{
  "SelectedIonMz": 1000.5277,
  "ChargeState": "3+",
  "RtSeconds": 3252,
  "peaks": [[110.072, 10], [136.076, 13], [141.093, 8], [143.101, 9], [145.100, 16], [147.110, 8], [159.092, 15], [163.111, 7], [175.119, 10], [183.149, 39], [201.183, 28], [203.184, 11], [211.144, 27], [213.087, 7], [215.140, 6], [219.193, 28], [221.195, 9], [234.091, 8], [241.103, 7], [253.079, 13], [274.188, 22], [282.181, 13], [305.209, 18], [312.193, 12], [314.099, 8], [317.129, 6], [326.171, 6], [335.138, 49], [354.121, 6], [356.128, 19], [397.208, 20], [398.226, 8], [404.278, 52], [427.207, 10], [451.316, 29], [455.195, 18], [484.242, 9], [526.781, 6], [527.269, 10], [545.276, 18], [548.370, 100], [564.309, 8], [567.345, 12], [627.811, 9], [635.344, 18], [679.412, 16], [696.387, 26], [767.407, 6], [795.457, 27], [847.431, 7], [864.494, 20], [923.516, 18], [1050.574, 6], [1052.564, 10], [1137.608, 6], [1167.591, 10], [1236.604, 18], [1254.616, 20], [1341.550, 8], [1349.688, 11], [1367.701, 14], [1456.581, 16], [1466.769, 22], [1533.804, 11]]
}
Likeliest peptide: [iTRAQ8plex]-VYEVQEDSLVPIADSWGQMPK[iTRAQ8plex]
Posterior probability: 99%
Lower-ranked matches: none found
Modified residues: an iTRAQ 8-plex tag on the N-terminus and an iTRAQ 8-plex tag on K21
Elemental formula: C121[13C]14H211N31[15N]2O41S
Bonds covered: 16 of 20
Protein match: Supervillin (C7M84_021062, A0A3R7LRS4)
Protein's organism: Penaeus vannamei
Stretches of unproven order: P11-D14, G17-Q18
Assigned peaks:
- 136.076: imm(Y)
- 159.092: imm(W)
- 183.149: internal PI-CO
- 211.144: internal PI
- 282.181: internal PIA
- 317.129: internal GQM
- 397.208: internal PIAD
- 404.278: b1+
- 451.316: y1+
- 484.242: internal PIADS
- 548.370: y2+
- 567.345: b2+
- 679.412: y3+
- 696.387: b3+
- 767.407: y11++
- 795.457: b4+
- 864.494: y5+
- 923.516: b5+
- 1050.574: y6+
- 1052.564: b6+
- 1137.608: y7+
- 1167.591: b7+
- 1236.604: b8-H2O+
- 1254.616: b8+
- 1349.688: b9-H2O+
- 1367.701: b9+
- 1466.769: b10+
- 1533.804: y11+

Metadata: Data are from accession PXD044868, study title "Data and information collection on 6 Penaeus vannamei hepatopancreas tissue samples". Species of origin: Penaeus vannamei. Conditions of this sample: material: hepatopancreas; treatment: white spot syndrome virus infection; time: 12 h post infection. Proteolytic enzyme: trypsin. Recorded on Q Exactive HF.